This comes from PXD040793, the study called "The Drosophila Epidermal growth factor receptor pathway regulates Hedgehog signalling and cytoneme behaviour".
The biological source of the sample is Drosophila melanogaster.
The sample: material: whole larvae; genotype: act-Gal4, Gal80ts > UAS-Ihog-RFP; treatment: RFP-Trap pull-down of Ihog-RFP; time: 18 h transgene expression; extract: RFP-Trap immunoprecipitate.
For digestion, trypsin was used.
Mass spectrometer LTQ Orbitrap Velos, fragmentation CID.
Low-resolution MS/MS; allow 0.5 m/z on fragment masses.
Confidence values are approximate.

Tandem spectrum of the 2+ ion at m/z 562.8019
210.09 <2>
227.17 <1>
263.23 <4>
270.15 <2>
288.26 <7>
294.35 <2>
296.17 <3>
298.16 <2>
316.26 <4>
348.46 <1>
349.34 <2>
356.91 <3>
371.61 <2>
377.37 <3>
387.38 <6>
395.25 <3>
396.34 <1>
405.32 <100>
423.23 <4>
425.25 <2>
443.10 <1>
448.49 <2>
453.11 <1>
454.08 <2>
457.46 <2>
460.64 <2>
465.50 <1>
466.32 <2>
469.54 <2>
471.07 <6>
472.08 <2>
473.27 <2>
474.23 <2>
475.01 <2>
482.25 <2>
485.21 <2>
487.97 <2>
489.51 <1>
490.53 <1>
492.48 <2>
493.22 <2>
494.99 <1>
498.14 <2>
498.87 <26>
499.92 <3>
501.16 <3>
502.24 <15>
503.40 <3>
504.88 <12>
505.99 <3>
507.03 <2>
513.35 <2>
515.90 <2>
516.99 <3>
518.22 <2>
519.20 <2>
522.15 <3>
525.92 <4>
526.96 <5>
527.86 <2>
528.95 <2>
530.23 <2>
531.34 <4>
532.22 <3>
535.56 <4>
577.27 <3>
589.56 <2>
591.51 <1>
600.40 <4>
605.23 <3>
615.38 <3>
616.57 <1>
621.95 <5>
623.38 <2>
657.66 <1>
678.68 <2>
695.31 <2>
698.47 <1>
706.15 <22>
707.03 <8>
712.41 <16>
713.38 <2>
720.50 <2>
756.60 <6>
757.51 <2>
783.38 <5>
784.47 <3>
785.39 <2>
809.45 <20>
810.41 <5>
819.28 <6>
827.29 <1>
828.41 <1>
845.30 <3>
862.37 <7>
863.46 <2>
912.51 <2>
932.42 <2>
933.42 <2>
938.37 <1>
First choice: EGEPPIDVLR, 0.99
PTMs: none | Intensity explained: 40% | Bond coverage: 5 of 9 | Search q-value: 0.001 | Residues the ladder does not order: E1-E3, V8-R10
Fragment assignments:
298.16 → b3-H2O
316.26 → b3
387.38 → y3
395.25 → b4-H2O
405.32 → y7 2+
502.24 → y4
503.40 → y4 isotope
605.23 → b6-H2O
615.38 → y5
616.57 → y5 isotope
712.41 → y6
713.38 → y6 isotope
809.45 → y7
810.41 → y7 isotope